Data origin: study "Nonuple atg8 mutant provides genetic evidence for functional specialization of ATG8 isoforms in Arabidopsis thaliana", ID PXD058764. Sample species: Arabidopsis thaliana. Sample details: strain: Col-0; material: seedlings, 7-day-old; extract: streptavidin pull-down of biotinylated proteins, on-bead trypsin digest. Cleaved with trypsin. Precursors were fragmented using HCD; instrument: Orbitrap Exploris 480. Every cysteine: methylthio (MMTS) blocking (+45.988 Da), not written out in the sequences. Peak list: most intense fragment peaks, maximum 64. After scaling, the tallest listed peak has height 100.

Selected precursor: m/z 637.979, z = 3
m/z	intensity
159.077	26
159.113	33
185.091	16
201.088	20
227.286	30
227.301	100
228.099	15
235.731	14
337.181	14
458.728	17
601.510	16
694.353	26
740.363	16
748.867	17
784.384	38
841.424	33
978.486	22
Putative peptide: GTSVAEIFEHFGESVFR
Certainty: 90%
Elemental formula: C87H126N22O27
Calculated mass: 1910.9163 Da
Bond coverage: 6 of 16
Protein's organism: Arabidopsis thaliana
Observed mass: 1910.915 Da
Residues the ladder does not order: G1-T2, S3-V4, E6-E9, G12-R17
Peaks accounted for:
* 694.353 = y6
* 841.424 = y7
* 978.486 = y8
* 748.867 = y12(2+)
* 784.384 = y13(2+)
* 159.077 = b2
* 228.099 = b3-H2O
* 201.088 = internal AE